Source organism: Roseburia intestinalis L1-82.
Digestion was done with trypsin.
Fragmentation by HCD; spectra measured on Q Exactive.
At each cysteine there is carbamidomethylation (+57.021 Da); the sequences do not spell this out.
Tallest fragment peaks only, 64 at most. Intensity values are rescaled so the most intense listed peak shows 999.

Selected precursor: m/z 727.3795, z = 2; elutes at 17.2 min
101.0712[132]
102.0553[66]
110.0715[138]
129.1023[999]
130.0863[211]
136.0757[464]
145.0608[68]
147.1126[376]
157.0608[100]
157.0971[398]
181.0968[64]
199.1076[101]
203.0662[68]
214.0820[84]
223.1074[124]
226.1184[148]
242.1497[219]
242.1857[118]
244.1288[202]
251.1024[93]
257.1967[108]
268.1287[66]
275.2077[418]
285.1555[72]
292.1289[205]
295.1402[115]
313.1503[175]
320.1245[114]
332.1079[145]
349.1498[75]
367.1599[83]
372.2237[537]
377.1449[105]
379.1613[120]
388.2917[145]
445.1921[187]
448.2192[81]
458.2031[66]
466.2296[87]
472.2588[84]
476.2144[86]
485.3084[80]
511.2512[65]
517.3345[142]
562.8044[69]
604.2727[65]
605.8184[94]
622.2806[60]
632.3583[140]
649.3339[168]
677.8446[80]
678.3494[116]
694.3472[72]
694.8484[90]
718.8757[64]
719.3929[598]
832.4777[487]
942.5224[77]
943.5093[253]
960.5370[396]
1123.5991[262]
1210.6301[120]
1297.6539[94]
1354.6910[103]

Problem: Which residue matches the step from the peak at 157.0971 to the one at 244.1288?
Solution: The step is 87.0317; serine (S) has residue mass 87.0320 and matches it.

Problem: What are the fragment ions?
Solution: 147.1126 -> y1 +K | 275.2077 -> y2 +K | 388.2917 -> y3 +I | 517.3345 -> y4 +E | 632.3583 -> y5 +D | 719.3929 -> y6 +S | 832.4777 -> y7 +I | 960.5370 -> y8 +Q | 1123.5991 -> y9 +Y | 1210.6301 -> y10 +S | 605.8184 -> y10^2+ | 1297.6539 -> y11 +S | 649.3339 -> y11^2+ | 1354.6910 -> y12 +G | 677.8446 -> y12^2+ | 157.0971 -> b2 +VG | 244.1288 -> b3 +S | 622.2806 -> b6 +SYQ | 130.0863 -> y1-17 | 257.1967 -> y2-18 | 942.5224 -> y8-18 | 943.5093 -> y8-17 | 472.2588 -> y8-17^2+ | 226.1184 -> b3-18 | 313.1503 -> b4-18 | 476.2144 -> b5-18 | 604.2727 -> b6-18 | 129.1023 -> a2 | 145.0608 -> GS internal | 203.0662 -> SD internal | 223.1074 -> SY-28 internal | 242.1497 -> QI internal | 242.1857 -> IK internal | 251.1024 -> SY internal | 292.1289 -> YQ internal | 332.1079 -> SDE internal | 379.1613 -> SYQ internal | 445.1921 -> ISDE internal | 101.0712 -> immonium Q | 102.0553 -> immonium E | 136.0757 -> immonium Y | 678.3494 -> y12^2+ isotope

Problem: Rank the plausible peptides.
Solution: VGSSYQISDEIKK [0.99]

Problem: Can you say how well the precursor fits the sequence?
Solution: Error in ppm: -1.1 (calculated m/z 727.3803).

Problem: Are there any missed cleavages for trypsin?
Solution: Cleavage did not occur after K12; the total is 1.

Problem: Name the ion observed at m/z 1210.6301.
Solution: mz=1210.6301; ion=y10; description=the last 10 residues (SYQISDEIKK), charge 1+

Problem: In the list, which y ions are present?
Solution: y1, y2, y3, y4, y5, y6, y7, y8, y9, y10, y11 and y12.